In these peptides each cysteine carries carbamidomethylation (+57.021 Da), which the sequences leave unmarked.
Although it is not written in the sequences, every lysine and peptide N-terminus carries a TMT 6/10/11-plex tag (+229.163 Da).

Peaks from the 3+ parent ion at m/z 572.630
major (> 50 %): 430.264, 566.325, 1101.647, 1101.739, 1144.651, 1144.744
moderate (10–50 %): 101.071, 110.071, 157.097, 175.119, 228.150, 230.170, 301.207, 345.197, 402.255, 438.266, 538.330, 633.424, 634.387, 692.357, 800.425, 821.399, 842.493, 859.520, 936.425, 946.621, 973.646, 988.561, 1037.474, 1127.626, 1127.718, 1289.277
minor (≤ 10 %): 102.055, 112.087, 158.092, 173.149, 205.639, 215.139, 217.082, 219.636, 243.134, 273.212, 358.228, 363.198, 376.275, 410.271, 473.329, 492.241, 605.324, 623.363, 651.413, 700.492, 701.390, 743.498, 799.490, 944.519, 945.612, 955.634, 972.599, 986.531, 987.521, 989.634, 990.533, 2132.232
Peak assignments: [(175.119, "y1"), (363.198, "y3"), (492.241, "y4"), (605.324, "y5"), (692.357, "y6"), (821.399, "y7"), (936.425, "y8"), (1037.474, "y9"), (301.207, "b1"), (438.266, "b2"), (219.636, "b2++"), (566.325, "b3"), (158.092, "y1-NH3"), (273.212, "a1"), (410.271, "a2"), (538.330, "a3"), (101.071, "imm Q"), (102.055, "imm E"), (110.071, "imm H"), (112.087, "imm R-NH3"), (230.170, "whole tag")]
ID: AHQITDESLESTR (almost certain, 99%)
Molecular formula: C68[13C]4H119N20[15N]O27; Theoretical neutral mass: 1714.8689 Da; Backbone bonds with an ion: 11 of 12; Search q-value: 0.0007; Measured neutral mass: 1714.868 Da; Stretches of unproven order: S11-T12

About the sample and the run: The analysed material came from Homo sapiens. Experimental condition: material: esophageal biopsy; multiplexed: Barrett's esophagus, paired adjacent normal and non-Barrett's control biopsies. The sample was digested using trypsin. Instrument: Q Exactive HF-X. Multiply charged fragments may be listed at their singly charged m/z, since the data were charge-deconvoluted.